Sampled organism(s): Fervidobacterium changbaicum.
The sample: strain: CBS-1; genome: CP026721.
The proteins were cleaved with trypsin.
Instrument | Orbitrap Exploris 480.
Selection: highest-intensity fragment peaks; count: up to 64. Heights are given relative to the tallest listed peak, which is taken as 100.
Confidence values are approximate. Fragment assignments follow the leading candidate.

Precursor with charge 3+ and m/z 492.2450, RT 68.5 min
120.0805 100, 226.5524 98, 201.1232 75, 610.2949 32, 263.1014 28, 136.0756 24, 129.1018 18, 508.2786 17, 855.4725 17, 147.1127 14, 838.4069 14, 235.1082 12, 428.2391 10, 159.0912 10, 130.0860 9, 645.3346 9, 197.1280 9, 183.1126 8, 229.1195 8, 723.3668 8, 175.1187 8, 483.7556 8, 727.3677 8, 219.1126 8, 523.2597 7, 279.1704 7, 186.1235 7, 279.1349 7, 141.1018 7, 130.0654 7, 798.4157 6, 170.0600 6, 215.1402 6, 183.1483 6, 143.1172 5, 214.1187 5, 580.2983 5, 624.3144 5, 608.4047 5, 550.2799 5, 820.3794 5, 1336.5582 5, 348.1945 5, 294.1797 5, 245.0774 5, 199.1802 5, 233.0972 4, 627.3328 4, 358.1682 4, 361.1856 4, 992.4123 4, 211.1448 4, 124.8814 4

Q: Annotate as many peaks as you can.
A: 147.1127 y1 +K, 508.2786 y4 +PYT, 645.3346 y5 +H, 855.4725 y7 +PL, 428.2391 y7++, 550.2799 y9++ +DE, 229.1195 b2 +DL, 129.1018 y1-H2O, 130.0860 y1-NH3, 627.3328 y5-H2O, 483.7556 y8-H2O++, 201.1232 a2, 348.1945 a3, 183.1483 internal PL-CO, 211.1448 internal PL, 235.1082 internal FD-CO, 245.0774 internal DE, 263.1014 internal FD, 120.0805 imm. F, 136.0756 imm. Y

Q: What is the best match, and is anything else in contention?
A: DLFDEPLHPYTK (almost certain, 99%)

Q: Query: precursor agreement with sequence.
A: The theoretical m/z is 492.2453, which gives an error of -0.6 ppm.

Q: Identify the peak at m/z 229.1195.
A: The peak at m/z 229.1195 belongs to b2, i.e. the first 2 residues (DL), charge 1+.

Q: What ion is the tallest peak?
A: m/z 120.0805 is assigned as imm. F, that is, the immonium ion of phenylalanine.

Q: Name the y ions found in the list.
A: y1, y4, y5, y7 and y9.